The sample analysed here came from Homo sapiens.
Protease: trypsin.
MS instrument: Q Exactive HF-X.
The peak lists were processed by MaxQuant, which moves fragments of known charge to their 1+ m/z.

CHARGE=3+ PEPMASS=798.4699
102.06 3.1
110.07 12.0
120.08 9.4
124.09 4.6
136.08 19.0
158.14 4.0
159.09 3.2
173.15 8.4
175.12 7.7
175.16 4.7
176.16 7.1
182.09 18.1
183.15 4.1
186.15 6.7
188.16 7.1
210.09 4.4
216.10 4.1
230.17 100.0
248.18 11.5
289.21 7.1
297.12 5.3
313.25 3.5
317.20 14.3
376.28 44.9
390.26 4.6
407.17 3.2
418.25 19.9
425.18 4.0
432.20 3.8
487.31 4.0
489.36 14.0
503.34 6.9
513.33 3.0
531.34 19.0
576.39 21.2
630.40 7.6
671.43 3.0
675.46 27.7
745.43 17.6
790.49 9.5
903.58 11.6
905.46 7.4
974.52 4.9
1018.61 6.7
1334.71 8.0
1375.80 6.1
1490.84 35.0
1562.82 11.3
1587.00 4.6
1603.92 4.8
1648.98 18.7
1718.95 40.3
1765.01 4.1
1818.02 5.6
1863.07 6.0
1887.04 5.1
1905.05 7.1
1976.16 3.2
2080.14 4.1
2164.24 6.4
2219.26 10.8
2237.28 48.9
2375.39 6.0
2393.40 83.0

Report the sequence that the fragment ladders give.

The neutral mass of the precursor (m/z 798.4699, 3+) is 2392.388 Da.

Beginning at water plus a proton (19.018), read the y ions from the C-terminus:
y1 376.28: +357.26 = K(+229.16)
y2 489.36: +113.08 = L/I
y3 576.39: +87.03 = S
y4 675.46: +99.07 = V
y5 790.49: +115.03 = D
y6 903.58: +113.09 = L/I
y7 1018.61: +115.03 = D
y 1648.98: +630.37 = a gap that this step does not resolve
y 1863.07: +214.09 = a gap that could be D + V
y 1976.16: +113.09 = L/I
Mass difference, last y ion to MH+: 417.24 = a gap that could be G + M, or S + T, after taking off the terminal +229.16

Reading the b ions from the N-terminus, with a proton (1.007) as the start:
b1 317.20: +316.19 = S with the terminal +229.16
b2 418.25: +101.05 = T
b3 531.34: +113.09 = L/I
b4 630.40: +99.06 = V
b5 745.43: +115.03 = D
b6 905.46: +160.03 = C(+57.02)
b8 1375.80: +470.34 = a gap that could be K(+229.16) + L/I
b9 1490.84: +115.04 = D
b10 1603.92: +113.08 = L/I
b11 1718.95: +115.03 = D
b12 1818.02: +99.07 = V
b13 1905.05: +87.03 = S
What is left from the last b ion to MH+ less water: 470.33 = a gap that could be K(+229.16) + L/I

The steps fix [TMT6plex]-STLVDC[Carbamidomethyl][470.34]DLDVSLK[TMT6plex], where a mass stands for residues that they leave open. Leu and Ile weigh the same, so both are written L.

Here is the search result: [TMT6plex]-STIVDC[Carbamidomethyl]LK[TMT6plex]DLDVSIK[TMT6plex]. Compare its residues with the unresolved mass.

LK[TMT6plex] weighs 470.342, for the gap of 470.34.
Whole peptide: calculated 2392.386 Da, measured 2392.388.

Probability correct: 99%
Peaks accounted for: {"230.17": "intact tag", "289.21": "a1", "317.20": "b1", "376.28": "y1", "390.26": "a2", "418.25": "b2", "489.36": "y2", "503.34": "a3", "513.33": "b3-H2O", "531.34": "b3", "576.39": "y3", "630.40": "b4", "675.46": "y4", "745.43": "b5", "790.49": "y5", "903.58": "y6", "905.46": "b6", "1018.61": "y7", "1375.80": "b8", "1490.84": "b9", "1603.92": "b10", "1648.98": "y10", "1718.95": "b11", "1818.02": "b12", "1863.07": "y12", "1887.04": "b13-H2O", "1905.05": "b13", "1976.16": "y13", "2393.40": "precursor"}